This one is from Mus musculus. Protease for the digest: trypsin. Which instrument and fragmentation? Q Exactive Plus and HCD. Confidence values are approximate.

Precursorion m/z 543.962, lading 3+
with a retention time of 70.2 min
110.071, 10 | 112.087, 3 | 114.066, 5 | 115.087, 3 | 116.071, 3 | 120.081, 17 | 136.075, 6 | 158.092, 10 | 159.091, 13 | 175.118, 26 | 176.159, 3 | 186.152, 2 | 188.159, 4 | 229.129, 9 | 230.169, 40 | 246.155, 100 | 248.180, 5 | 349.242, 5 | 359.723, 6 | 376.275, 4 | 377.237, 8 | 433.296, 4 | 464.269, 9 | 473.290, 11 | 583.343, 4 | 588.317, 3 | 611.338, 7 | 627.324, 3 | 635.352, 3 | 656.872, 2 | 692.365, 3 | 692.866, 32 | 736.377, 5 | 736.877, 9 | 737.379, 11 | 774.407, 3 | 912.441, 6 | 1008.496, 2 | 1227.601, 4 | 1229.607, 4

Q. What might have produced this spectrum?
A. [+229.1629]-FSFWDK[+229.1629]DAR - 99%

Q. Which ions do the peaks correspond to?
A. 175.118 y(1), 246.155 y(2), 359.723 y(4)^2, 627.324 y(8)^2, 377.237 b(1), 464.269 b(2), 611.338 b(3), 912.441 b(5), 635.352 b(6)^2, 692.866 b(7)^2, 158.092 y(1)-17, 229.129 y(2)-17, 349.242 a(1), 583.343 a(3), 473.290 internal DK[+229.1629], 588.317 internal DK[+229.1629]D, 112.087 imm. R-17, 120.081 imm. F, 159.091 imm. W, 230.169 whole tag

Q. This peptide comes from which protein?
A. mRNA export factor (Rae1, Q8C570), residues 297 to 305 (other genes whose proteins hold it: 1).